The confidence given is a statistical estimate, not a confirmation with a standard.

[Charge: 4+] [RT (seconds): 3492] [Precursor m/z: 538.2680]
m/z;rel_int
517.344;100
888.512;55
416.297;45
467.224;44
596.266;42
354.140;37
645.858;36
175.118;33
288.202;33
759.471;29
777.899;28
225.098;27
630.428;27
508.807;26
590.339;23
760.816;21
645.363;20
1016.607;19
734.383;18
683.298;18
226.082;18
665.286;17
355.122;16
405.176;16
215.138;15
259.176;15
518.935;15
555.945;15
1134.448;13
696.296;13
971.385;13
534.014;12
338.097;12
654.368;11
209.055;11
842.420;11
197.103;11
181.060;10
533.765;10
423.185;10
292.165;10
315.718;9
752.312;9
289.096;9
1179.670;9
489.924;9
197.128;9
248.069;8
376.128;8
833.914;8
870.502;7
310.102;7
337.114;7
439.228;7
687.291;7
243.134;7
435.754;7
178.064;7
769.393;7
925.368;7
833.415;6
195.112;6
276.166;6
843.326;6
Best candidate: QNE[Dehydrated]LESC[Carbamidomethyl]QYKEEITKLR
Posterior probability: 0.45
Competing matches: QNELE[Dehydrated]SC[Carbamidomethyl]QYKEEITKLR [0.35]; QNELES[Dehydrated]C[Carbamidomethyl]QYKEEITKLR [0.05]
These differ only in where the modification sits.
Neutral mass: 2149.043 Da
Interpreted peaks for the first candidate: [(175.118, "y1"), (197.128, "int. IT-H2O"), (215.138, "int. IT"), (225.098, "b2-H2O"), (226.082, "b2-NH3"), (243.134, "int. LE"), (248.069, "int. SC[Carbamidomethyl]"), (259.176, "y4²⁺"), (288.202, "y2"), (289.096, "int. C[Carbamidomethyl]Q"), (292.165, "int. YK"), (315.718, "y5²⁺"), (337.114, "b3-NH3"), (354.140, "b3"), (376.128, "int. SC[Carbamidomethyl]Q"), (416.297, "y3"), (435.754, "y7-H2O²⁺"), (439.228, "a4"), (467.224, "b4"), (489.924, "y11³⁺"), (508.807, "y8²⁺"), (517.344, "y4"), (518.935, "y12³⁺"), (533.765, "precursor-H2O⁴⁺"), (534.014, "precursor-NH3⁴⁺"), (590.339, "y9²⁺"), (596.266, "b5"), (630.428, "y5"), (645.363, "y10-H2O²⁺"), (645.858, "y10-NH3²⁺"), (654.368, "y10²⁺"), (665.286, "b6-H2O"), (683.298, "b6"), (687.291, "b11-H2O²⁺"), (696.296, "b11²⁺"), (734.383, "y11²⁺"), (752.312, "b12-NH3²⁺"), (759.471, "y6"), (760.816, "b12²⁺"), (777.899, "y12²⁺"), (833.415, "y13-H2O²⁺"), (833.914, "y13-NH3²⁺"), (842.420, "y13²⁺"), (843.326, "b7"), (870.502, "y7-H2O"), (888.512, "y7"), (971.385, "b8"), (1016.607, "y8"), (1134.448, "b9"), (1179.670, "y9")]

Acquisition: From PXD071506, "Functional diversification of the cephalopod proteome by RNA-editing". The study's record names Homo sapiens and Doryteuthis pealeii. The digest was prepared with trypsin. How were the spectra acquired? On Orbitrap Exploris 480, using HCD.